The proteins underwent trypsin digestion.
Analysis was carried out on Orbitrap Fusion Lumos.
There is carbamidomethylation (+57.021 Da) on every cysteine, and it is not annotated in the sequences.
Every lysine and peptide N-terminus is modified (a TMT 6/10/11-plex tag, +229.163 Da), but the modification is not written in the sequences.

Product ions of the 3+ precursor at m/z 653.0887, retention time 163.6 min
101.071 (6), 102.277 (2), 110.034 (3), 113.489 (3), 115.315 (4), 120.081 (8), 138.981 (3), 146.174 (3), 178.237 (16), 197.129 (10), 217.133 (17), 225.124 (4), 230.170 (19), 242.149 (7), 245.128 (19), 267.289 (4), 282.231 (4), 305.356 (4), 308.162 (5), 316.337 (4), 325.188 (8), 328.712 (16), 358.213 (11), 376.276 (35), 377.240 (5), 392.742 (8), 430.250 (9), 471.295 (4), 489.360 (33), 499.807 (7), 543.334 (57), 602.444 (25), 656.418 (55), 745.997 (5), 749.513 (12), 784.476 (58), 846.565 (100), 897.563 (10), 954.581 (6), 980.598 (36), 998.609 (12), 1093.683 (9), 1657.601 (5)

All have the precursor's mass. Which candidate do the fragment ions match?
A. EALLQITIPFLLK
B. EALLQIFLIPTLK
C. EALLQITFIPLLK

A. The b and y ion matches total 11 for A, 7 for B and 9 for C.

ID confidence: 99%
Assigned peaks: {"101.071": "immonium Q", "120.081": "immonium F", "217.133": "internal-PF-CO", "230.170": "intact tag", "242.149": "internal-LQ", "245.128": "internal-PF", "358.213": "internal-IPF", "376.276": "y1", "430.250": "b2", "471.295": "internal-IPFL", "489.360": "y2", "543.334": "b3", "602.444": "y3", "656.418": "b4", "749.513": "y4", "784.476": "b5", "846.565": "y5", "897.563": "b6", "980.598": "b7-H2O", "998.609": "b7", "1093.683": "b8-H2O"}